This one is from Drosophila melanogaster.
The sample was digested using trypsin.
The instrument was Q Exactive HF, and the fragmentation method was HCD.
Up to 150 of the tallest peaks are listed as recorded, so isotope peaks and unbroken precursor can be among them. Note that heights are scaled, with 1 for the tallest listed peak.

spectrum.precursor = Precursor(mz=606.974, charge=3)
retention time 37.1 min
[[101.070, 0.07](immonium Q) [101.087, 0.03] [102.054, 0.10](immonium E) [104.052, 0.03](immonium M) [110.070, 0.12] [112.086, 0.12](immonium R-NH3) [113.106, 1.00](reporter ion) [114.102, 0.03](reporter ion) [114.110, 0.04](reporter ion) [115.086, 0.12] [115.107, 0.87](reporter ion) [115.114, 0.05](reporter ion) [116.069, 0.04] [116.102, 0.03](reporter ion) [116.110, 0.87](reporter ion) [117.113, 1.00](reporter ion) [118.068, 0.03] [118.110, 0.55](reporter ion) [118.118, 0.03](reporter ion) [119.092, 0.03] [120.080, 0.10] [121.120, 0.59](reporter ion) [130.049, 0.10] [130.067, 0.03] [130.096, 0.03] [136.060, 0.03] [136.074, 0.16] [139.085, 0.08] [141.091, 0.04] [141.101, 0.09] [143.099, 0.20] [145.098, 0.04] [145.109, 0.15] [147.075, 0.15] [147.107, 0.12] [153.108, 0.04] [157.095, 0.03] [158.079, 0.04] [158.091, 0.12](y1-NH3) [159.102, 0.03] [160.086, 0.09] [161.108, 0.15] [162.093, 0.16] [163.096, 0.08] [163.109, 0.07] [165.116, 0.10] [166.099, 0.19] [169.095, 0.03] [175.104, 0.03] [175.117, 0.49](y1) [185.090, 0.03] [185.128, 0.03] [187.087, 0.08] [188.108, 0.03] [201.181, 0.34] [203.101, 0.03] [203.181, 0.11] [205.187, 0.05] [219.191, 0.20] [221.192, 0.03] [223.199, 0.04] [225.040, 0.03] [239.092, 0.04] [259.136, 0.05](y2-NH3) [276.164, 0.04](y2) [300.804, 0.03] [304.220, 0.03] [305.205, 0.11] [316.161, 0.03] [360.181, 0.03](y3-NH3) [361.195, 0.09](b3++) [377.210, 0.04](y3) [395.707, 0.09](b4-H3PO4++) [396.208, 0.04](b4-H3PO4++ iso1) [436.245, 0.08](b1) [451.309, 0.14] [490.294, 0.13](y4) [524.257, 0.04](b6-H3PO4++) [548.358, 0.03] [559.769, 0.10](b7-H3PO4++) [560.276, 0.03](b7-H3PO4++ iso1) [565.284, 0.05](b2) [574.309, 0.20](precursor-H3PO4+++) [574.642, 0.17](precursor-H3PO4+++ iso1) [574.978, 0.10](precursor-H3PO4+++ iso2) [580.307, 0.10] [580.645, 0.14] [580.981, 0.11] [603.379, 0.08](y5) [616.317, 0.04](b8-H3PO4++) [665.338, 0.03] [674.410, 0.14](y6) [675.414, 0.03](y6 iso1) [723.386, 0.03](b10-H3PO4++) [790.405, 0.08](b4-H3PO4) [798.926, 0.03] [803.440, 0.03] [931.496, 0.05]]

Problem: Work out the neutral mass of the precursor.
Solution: 1817.900 Da, obtained as 3 × (m/z − 1.00728).

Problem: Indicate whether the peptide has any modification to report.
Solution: Reportable modification: yes; an iTRAQ 8-plex tag on the N-terminus and phosphorylation on S4.

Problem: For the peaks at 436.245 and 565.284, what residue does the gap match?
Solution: The distance between the peaks is 129.039, which fits the residue mass of glutamate (E), 129.043.

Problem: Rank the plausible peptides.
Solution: (+304.21)-MERS(+79.97)QEALLTTR [0.99]